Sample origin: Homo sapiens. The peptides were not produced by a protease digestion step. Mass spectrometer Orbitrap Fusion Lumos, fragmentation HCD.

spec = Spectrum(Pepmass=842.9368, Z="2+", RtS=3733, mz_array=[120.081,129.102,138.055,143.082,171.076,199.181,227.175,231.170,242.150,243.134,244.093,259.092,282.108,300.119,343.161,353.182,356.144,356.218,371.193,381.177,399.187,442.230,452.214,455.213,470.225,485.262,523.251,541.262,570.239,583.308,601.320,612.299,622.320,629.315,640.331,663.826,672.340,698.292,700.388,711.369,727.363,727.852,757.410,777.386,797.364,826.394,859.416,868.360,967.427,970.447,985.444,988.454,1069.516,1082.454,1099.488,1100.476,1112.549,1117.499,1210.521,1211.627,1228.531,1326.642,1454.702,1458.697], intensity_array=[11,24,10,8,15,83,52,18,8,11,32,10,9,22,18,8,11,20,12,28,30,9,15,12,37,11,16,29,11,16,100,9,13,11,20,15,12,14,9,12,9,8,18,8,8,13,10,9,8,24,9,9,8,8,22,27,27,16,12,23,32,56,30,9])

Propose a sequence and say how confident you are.
LLEEGSKPEEVDQVL - very strong, 99%

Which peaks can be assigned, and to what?
231.170	y2
1458.697	y13
227.175	b2
356.218	b3
485.262	b4
629.315	b6
757.410	b7
1112.549	b10
1326.642	b12
663.826	b12^2
1454.702	b13
727.852	b13^2
777.386	b14^2
199.181	a2
601.320	a6
343.161	int VDQ
356.144	int PEE
442.230	int SKPE
455.213	int PEEV
570.239	int PEEVD

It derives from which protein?
Peroxisomal bifunctional enzyme (EHHADH, Q08426), residues 495 to 509.